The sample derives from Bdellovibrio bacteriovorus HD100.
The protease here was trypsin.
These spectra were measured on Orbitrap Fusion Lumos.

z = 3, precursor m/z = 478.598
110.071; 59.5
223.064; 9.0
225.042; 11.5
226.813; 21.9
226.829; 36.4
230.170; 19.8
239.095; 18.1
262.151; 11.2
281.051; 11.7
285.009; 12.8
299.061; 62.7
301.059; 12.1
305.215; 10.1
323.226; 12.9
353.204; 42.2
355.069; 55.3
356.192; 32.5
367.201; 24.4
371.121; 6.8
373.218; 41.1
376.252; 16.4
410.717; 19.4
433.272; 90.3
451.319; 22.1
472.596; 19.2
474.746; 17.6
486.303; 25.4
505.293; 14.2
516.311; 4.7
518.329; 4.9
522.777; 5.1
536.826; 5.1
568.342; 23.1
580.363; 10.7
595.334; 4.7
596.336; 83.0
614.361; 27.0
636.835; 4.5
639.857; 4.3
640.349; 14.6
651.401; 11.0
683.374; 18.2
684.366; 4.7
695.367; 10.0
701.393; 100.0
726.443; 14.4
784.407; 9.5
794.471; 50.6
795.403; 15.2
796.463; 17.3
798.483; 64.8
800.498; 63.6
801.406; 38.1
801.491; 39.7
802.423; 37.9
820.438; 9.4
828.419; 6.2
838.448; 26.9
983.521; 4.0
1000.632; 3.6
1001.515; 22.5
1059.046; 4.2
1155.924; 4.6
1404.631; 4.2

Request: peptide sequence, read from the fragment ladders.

The precursor sits at m/z 478.598 with charge 3+, so the neutral mass is 1432.772 Da.

y series from the C-terminal end, starting value H2O + H+ (19.018):
y ion 373.218: +354.200 = a gap, left open
y ion 486.303: +113.085 = L/I
y ion 614.361: +128.058 = Q
y ion 701.393: +87.032 = S
y ion 838.448: +137.055 = H
y ion 1001.515: +163.067 = Y
From the final y ion to the full peptide (MH+): 432.26 = Q with the terminal +304.21

b series, read from the N-terminus, starting from a proton (1.007):
b1 433.272: +432.265 = Q with the terminal +304.21
b2 596.336: +163.064 = Y

What the steps support is [+304.2071]-QYHSQL<gap 354.200>; they leave the rest open. Each L may be isoleucine.

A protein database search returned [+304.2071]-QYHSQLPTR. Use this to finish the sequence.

The gap of 354.200 is PTR, calculated 354.202.
The whole peptide comes to 1432.775 Da, against 1432.772 measured.

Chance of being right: 0.99
Fragment assignments: 110.071 imm. H, 305.215 intact tag, 356.192 y(3)-NH3, 367.201 b(3)++, 373.218 y(3), 410.717 b(4)++, 433.272 b(1), 472.596 prec-H2O+++, 474.746 b(5)++, 486.303 y(4), 522.777 b(6)-NH3++, 568.342 a(2), 596.336 b(2), 614.361 y(5), 684.366 y(6)-NH3, 701.393 y(6), 802.423 b(4)-H2O, 838.448 y(7), 1001.515 y(8)